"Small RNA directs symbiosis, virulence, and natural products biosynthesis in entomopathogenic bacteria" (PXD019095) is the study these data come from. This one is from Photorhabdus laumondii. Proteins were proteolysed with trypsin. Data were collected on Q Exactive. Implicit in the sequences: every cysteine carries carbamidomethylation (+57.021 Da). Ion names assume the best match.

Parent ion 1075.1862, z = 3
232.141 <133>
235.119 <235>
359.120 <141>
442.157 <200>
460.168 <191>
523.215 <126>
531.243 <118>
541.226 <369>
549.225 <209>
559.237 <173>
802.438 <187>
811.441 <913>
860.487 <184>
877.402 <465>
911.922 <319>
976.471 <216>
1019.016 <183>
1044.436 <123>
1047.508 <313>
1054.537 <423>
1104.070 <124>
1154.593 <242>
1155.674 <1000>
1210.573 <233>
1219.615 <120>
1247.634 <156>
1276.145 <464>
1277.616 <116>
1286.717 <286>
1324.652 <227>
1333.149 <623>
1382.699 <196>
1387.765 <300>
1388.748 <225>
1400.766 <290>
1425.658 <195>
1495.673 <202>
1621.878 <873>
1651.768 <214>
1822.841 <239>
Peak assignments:
y8	860.487
y11 +PVV	1155.674
y12 +M	1286.717
y13 +T	1387.765
y15 +PH	1621.878
y15++	811.441
y18++ +NWD	1019.016
y19++ +A	1054.537
y20++ +V	1104.070
y21++ +T	1154.593
y23++ +GE	1247.634
y24++ +G	1276.145
y25++ +N	1333.149
y26++ +V	1382.699
b4	359.120
b5 +T	460.168
b6 +V	559.237
y15-H2O++	802.438
y25-NH3++	1324.652
b5-H2O	442.157
b6-H2O	541.226
a6	531.243
PH internal	235.119
y13 isotope	1388.748
Call: GDGETVNGGETVANWDPHTMPVVSEVSGIIR - fairly confident, 90%
Chemical formula: C137H215N39O49S; Matched intensity: 70%; Protein match: DNA-directed RNA polymerase subunit beta' (rpoC, Q7N9A3); Protein positions: 1006-1036; Precursor neutral mass: 3222.537 Da; Residues the ladder does not order: G1-E4, G9-E10, N14-D16, P17-H18, P21-V23, S24-R31